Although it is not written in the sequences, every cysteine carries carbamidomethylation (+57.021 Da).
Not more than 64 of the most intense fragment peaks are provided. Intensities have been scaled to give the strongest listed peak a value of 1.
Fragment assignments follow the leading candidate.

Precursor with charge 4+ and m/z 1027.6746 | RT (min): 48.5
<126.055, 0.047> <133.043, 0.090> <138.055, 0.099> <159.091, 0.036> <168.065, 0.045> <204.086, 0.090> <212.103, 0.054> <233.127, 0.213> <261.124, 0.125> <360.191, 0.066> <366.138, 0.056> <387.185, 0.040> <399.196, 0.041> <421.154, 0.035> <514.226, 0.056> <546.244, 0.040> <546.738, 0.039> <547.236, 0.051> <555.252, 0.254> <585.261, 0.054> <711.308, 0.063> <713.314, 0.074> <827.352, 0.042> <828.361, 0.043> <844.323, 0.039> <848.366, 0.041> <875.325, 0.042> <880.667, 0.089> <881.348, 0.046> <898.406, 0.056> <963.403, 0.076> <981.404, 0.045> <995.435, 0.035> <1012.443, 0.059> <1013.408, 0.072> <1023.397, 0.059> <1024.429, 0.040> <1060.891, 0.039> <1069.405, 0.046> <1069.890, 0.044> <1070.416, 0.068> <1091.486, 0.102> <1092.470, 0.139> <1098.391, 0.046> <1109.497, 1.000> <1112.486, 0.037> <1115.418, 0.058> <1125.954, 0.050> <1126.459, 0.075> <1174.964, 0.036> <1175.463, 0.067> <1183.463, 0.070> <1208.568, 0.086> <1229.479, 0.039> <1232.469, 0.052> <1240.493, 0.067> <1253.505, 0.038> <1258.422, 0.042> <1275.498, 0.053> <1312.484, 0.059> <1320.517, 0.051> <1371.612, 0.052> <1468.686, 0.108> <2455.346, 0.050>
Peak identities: nothing assigned
Potential peptides: none found

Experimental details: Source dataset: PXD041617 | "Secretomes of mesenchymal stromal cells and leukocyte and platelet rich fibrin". The specimen is from Homo sapiens. Experimental condition: material: L-PRF conditioned medium; extract: conditioned medium, 3 kDa ultrafiltration. Digest: trypsin. MS instrument: LTQ Orbitrap Elite | fragmentation: HCD.